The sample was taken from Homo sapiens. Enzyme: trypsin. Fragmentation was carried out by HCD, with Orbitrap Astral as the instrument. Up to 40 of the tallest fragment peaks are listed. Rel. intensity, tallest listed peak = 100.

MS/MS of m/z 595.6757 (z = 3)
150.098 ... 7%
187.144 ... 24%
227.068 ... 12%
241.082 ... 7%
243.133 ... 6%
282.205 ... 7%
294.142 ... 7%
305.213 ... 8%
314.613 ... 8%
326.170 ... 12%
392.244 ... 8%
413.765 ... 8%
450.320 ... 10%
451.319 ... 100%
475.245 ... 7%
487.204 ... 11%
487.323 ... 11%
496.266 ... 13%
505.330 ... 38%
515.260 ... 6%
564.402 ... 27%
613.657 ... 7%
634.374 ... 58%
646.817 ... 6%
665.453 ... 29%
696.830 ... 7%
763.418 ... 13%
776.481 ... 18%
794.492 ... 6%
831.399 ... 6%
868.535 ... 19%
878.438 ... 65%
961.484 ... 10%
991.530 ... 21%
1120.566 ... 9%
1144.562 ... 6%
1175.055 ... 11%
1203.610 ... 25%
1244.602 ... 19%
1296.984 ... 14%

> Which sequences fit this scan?
[+304.2071]-SLEEDLETLK[+304.2071] (very strong)

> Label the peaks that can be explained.
243.133 [int. LE] | 305.213 [cleaved tag] | 392.244 [b1] | 451.319 [y1] | 487.204 [int. LEED] | 487.323 [b2-H2O] | 505.330 [b2] | 564.402 [y2] | 634.374 [b3] | 665.453 [y3] | 763.418 [b4] | 776.481 [y4-H2O] | 794.492 [y4] | 878.438 [b5] | 991.530 [b6] | 1120.566 [b7] | 1203.610 [b8-H2O]